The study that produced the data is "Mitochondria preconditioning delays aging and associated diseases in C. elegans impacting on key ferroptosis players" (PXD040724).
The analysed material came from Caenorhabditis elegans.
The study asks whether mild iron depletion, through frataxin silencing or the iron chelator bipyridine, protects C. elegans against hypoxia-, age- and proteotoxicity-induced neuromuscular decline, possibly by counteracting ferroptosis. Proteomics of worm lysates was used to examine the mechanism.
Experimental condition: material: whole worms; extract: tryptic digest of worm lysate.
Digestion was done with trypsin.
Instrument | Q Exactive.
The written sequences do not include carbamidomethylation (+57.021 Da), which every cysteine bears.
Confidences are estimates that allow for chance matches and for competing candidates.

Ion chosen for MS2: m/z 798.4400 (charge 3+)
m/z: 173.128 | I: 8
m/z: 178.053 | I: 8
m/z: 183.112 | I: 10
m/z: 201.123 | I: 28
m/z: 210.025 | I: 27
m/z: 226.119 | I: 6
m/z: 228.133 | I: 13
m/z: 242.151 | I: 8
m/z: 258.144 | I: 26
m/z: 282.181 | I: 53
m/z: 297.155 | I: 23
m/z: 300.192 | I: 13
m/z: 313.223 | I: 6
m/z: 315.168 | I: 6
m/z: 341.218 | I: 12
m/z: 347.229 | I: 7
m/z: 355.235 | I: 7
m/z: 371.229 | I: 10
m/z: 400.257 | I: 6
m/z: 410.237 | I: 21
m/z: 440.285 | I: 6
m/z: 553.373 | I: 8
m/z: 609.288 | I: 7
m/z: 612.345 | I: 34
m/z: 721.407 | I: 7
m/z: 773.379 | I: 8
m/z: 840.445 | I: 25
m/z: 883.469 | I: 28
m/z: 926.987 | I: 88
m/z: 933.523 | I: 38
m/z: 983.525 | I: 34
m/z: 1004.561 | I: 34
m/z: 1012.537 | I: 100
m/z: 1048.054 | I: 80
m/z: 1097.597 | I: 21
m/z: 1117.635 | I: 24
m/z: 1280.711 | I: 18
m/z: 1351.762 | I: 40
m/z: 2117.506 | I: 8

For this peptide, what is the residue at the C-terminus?
K, lysine.

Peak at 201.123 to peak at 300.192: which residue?
Here the gap is 99.069, a match for valine (V) with its residue mass of 99.068.

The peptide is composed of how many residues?
Length: 23 residues.

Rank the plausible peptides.
ISVAGISSNNVAYLAHALHQVTK
Match confidence: 99%

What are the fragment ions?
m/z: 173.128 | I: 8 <a2>
m/z: 178.053 | I: 8 <n/a>
m/z: 183.112 | I: 10 <b2-18>
m/z: 201.123 | I: 28 <b2>
m/z: 210.025 | I: 27 <n/a>
m/z: 226.119 | I: 6 <n/a>
m/z: 228.133 | I: 13 <int. QV>
m/z: 242.151 | I: 8 <int. AGI>
m/z: 258.144 | I: 26 <int. SVA>
m/z: 282.181 | I: 53 <b3-18>
m/z: 297.155 | I: 23 <n/a>
m/z: 300.192 | I: 13 <b3>
m/z: 313.223 | I: 6 <n/a>
m/z: 315.168 | I: 6 <int. SVAG>
m/z: 341.218 | I: 12 <int. VAGI>
m/z: 347.229 | I: 7 <y3>
m/z: 355.235 | I: 7 <n/a>
m/z: 371.229 | I: 10 <b4>
m/z: 400.257 | I: 6 <n/a>
m/z: 410.237 | I: 21 <b5-18>
m/z: 440.285 | I: 6 <n/a>
m/z: 553.373 | I: 8 <n/a>
m/z: 609.288 | I: 7 <n/a>
m/z: 612.345 | I: 34 <y5>
m/z: 721.407 | I: 7 <n/a>
m/z: 773.379 | I: 8 <n/a>
m/z: 840.445 | I: 25 <n/a>
m/z: 883.469 | I: 28 <y16^2>
m/z: 926.987 | I: 88 <y17^2>
m/z: 933.523 | I: 38 <y8>
m/z: 983.525 | I: 34 <y18^2>
m/z: 1004.561 | I: 34 <y9>
m/z: 1012.537 | I: 100 <n/a>
m/z: 1048.054 | I: 80 <n/a>
m/z: 1097.597 | I: 21 <n/a>
m/z: 1117.635 | I: 24 <y10>
m/z: 1280.711 | I: 18 <y11>
m/z: 1351.762 | I: 40 <y12>
m/z: 2117.506 | I: 8 <n/a>